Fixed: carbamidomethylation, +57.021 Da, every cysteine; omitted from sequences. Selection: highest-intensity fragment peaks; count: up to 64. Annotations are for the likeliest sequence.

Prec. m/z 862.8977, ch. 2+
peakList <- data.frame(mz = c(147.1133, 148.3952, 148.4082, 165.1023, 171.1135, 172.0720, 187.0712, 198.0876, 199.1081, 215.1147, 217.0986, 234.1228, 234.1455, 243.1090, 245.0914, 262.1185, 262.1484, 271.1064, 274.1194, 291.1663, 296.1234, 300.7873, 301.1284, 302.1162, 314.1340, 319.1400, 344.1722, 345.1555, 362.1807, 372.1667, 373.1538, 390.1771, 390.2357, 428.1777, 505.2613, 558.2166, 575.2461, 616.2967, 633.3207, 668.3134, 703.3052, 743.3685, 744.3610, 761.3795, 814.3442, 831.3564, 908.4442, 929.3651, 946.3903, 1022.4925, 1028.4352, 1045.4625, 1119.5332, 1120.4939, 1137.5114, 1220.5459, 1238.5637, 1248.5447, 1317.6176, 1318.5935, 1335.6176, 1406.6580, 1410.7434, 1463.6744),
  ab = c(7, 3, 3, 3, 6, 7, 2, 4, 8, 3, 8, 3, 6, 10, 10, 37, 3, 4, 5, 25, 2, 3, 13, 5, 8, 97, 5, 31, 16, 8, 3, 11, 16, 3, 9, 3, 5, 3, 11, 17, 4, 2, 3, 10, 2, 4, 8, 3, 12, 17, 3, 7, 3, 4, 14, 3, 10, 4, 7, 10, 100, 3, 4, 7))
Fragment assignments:
147.11  y1 +K
234.15  y2 +S
291.17  y3 +G
390.24  y4 +V
505.26  y5 +D
633.32  y6 +Q
761.38  y7 +Q
908.44  y8 +F
1022.49  y9 +N
1137.51  y10 +D
1238.56  y11 +T
1335.62  y12 +P
668.31  y12(2+)
1406.66  y13 +A
1463.67  y14 +G
262.12  b2 +FN
319.14  b3 +G
390.18  b4 +A
703.31  b7 +PTD
616.30  y6-NH3
743.37  y7-H2O
1120.49  y10-NH3
1317.62  y12-H2O
1318.59  y12-NH3
245.09  b2-NH3
301.13  b3-H2O
302.12  b3-NH3
372.17  b4-H2O
373.15  b4-NH3
234.12  a2
362.18  a4
171.11  int PT-CO
172.07  int NG
199.11  int PT
243.11  int NGA
296.12  int PTD-H2O
314.13  int PTD
428.18  int PTDN
575.25  int PTDNF
Putative IDs:
  FNGAPTDNFQQDVGSK, probability 99%
Modifications: none
Theoretical neutral mass: 1723.7802 Da
Matched intensity: 81%
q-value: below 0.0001
Measured neutral mass: 1723.781 Da
Residues the ladder does not order: F1-N2

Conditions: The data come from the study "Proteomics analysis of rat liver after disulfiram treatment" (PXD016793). This sample is of Rattus norvegicus origin. Sample details: strain: Sprague-Dawley; material: liver; treatment: none (standard diet alone); dose: 0 mg/kg body weight; medium: standard diet; time: 12 weeks. Digest: trypsin. Which instrument and fragmentation? Q Exactive and HCD.